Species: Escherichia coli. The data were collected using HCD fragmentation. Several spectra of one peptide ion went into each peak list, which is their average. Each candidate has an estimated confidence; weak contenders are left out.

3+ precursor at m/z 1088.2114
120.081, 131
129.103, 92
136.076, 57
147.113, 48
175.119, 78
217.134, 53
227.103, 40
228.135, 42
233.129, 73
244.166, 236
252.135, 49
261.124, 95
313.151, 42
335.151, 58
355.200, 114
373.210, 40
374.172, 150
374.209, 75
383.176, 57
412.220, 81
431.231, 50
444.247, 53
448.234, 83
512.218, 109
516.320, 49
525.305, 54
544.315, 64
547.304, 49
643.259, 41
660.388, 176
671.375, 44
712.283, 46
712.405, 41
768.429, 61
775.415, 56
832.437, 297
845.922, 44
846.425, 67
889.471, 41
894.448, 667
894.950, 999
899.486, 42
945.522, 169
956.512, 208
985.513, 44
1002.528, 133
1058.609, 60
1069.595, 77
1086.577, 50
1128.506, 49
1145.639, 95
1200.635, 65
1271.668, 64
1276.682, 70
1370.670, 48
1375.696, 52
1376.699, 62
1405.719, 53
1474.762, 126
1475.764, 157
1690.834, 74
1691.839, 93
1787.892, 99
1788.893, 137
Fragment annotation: 894.95 is y_16^2 isotope; 894.45 is y_16^2; 832.44 is y_7; 660.39 is y_5; 945.52 is y_8; 374.17 is internal-PFE; 1788.89 is y_16 isotope; 120.08 is imm F; 512.22 is internal-PPGME; 1787.89 is y_16; 1145.64 is y_10; 1691.84 is y_15 isotope; 448.23 is y_3; 175.12 is y_1; 1690.83 is y_15; 1276.68 is y_11; 846.43 is y_15^2 isotope; 1058.61 is y_9; 335.15 is y_2; 383.18 is internal-PPGM; 775.42 is y_6; 1405.72 is y_12; 547.30 is y_4; 252.14 is internal-PPG; 845.92 is y_15^2; 643.26 is internal-PPGMEM; 227.10 is b_2-NH3
Ranked matches:
* DKPTN[Deamidated]VLSFPFEVPPGMEMSLLGDLVIC[Carbamidomethyl]R 0.99
Calculated mass: 3261.6124 Da | Intensity explained: 59% | Cleavages seen: 14 of 28 | Protein: Endoribonuclease YbeY (ybeY, P0A898) | Residues: 62-90